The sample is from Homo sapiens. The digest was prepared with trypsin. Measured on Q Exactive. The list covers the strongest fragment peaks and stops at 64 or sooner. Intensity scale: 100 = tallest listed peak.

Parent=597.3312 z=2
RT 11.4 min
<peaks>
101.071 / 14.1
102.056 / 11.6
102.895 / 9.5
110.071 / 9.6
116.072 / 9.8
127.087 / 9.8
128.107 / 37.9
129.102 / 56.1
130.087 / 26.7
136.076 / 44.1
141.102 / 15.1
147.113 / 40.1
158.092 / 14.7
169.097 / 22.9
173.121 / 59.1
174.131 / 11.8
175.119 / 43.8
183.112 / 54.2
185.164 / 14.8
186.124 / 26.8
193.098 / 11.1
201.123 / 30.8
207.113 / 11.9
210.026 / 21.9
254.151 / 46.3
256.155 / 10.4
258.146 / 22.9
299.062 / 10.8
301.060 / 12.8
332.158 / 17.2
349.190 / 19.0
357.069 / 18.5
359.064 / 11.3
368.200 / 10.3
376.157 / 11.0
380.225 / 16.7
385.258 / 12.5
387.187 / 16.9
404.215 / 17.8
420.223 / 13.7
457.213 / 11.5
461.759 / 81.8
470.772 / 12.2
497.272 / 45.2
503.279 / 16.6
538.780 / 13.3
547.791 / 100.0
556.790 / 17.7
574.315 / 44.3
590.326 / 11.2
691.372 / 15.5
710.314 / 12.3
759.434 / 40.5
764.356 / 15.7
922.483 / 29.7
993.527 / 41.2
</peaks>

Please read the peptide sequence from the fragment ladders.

The precursor appears at m/z 597.3312 with charge 2+; its neutral mass is 1192.648 Da.

From the C-terminus, the y series, with water plus one proton (19.018) as its origin:
y1 147.113: +128.095 = K
y3 404.215: +257.102 = possibly A + W, or C(+57.02) + P, or E + Q
y4 503.279: +99.064 = V
y5 574.315: +71.036 = A
y6 759.434: +185.119 = K(+57.02)
y7 922.483: +163.049 = Y
y8 993.527: +71.044 = A
End of the y ladder to MH+: 200.13 = possibly L/I + S, or T + V

b series (read from the N-terminus; start 1.007, a proton):
b2 201.123: +200.116 = possibly L/I + S, or T + V
b? 691.372: +490.249 = an unresolved gap

These steps get as far as <gap 200.116>AYK[+57.0215]AV<gap 257.102>K, leaving the gaps open.

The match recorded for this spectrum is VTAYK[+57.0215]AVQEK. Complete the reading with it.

Gap 200.116 -> VT (200.116)
Gap 257.102 -> QE (257.101)
The whole peptide comes to 1192.645 Da, against 1192.648 measured.

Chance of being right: 0.90
Interpreted peaks:
Q immonium: 101.071
E immonium: 102.056
y1-H2O: 129.102
y1-NH3: 130.087
Y immonium: 136.076
y1: 147.113
b2-H2O: 183.112
b2: 201.123
b3-H2O: 254.151
y2-H2O: 258.146
y6 2+: 380.225
y3-NH3: 387.187
y3: 404.215
internal AYK[+57.0215]: 420.223
y7 2+: 461.759
y8 2+: 497.272
y4: 503.279
y9 2+: 547.791
y5: 574.315
b6: 691.372
y6: 759.434
y7: 922.483
y8: 993.527